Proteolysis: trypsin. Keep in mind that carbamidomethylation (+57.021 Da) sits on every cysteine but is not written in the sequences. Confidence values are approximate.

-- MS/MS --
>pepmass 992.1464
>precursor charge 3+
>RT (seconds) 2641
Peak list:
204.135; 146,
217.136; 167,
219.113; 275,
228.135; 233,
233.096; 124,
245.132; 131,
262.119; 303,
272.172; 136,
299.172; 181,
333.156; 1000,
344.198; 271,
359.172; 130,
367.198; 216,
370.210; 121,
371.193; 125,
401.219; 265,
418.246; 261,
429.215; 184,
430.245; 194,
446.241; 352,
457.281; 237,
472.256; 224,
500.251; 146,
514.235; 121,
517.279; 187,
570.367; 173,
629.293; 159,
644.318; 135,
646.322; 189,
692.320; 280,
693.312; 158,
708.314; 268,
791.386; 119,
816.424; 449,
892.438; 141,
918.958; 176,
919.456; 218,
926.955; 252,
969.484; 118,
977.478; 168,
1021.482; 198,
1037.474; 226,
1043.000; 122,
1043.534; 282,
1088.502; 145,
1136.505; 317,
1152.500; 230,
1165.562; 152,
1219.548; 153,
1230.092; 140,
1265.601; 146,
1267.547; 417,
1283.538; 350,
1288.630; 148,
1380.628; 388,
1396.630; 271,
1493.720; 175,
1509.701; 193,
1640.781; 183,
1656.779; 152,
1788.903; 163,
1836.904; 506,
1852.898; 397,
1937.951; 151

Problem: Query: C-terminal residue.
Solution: Lysine, i.e. K.

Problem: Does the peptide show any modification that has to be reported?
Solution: Yep: oxidation on M9.

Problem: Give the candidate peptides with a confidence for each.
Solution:
1) AFNLAEMLM[Oxidation]TPVFLLMDETVGHMYGK - 85%
2) AFNLAEM[Oxidation]LMTPVFLLMDETVGHMYGK - 10%
The fragments leave the site open.

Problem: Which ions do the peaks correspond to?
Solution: y2 204.135 | y3 367.198 | y6 692.320 | y7 791.386 | y8 892.438 | y9 1021.482 | y10 1136.505 | y11 1267.547 | y12 1380.628 | y13 1493.720 | y14 1640.781 | y16 1836.904 | y16^2+ 918.958 | y17 1937.951 | y17^2+ 969.484 | y18^2+ 1043.000 | b2 219.113 | b3 333.156 | b4 446.241 | b5 517.279 | b6 646.322 | b9 1037.474 | b4-NH3 429.215 | b5-NH3 500.251 | b6-NH3 629.293 | b22-H2O^2+ 1230.092 | a4 418.246 | internal ML-CO 217.136 | internal NL 228.135 | internal ML 245.132 | internal FN 262.119 | internal NLA 299.172 | internal PVF 344.198 | internal PVFL 457.281 | internal PVFLL 570.367 | y16^2+ M+1 919.456

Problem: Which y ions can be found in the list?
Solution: y2, y3, y6, y7, y8, y9, y10, y11, y12, y13, y14, y16, y17 and y18.